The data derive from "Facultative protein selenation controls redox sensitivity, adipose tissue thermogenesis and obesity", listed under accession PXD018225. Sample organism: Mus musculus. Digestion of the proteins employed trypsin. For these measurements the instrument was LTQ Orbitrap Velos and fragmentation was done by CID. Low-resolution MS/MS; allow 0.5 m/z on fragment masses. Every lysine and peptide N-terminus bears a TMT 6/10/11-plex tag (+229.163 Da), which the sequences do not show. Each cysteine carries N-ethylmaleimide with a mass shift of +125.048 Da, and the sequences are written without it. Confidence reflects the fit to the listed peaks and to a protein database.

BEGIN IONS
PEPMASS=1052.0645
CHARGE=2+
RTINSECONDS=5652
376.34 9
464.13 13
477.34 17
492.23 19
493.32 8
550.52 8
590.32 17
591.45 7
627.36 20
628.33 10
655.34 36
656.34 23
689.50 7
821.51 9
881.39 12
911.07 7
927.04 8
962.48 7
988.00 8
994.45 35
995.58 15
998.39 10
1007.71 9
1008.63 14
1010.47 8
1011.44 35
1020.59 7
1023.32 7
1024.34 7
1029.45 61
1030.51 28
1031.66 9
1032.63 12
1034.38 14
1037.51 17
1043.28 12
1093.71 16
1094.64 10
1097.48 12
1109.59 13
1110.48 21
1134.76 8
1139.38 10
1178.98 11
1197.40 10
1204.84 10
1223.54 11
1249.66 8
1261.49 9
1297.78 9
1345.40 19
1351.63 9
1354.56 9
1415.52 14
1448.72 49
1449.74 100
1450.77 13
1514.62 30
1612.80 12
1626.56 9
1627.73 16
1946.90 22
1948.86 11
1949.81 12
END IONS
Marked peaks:
1448.72 → y11
655.34 → b3
994.45 → y7
627.36 → a3
492.23 → b2
590.32 → y3
477.34 → y2
1093.71 → y8
995.58 → y7 M+1
464.13 → a2
1109.59 → b7
881.39 → b5
1043.28 → p-H2O^2
1094.64 → y8 M+1
376.34 → y1
1351.63 → y10
1010.47 → b6
493.32 → b2 M+1
591.45 → y3 M+1
689.50 → y4
Best candidate: S(+27.99)FYPEEVSSMVLTK - good, 85%
Modifications: formylation on S1
Theoretical neutral mass: 2102.1011 Da
Error: +6.3 ppm
Intensity explained: 32%
Cleavages seen: 10 of 13
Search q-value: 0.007
Source protein: Heat shock cognate 71 kDa protein (Hspa8, P63017)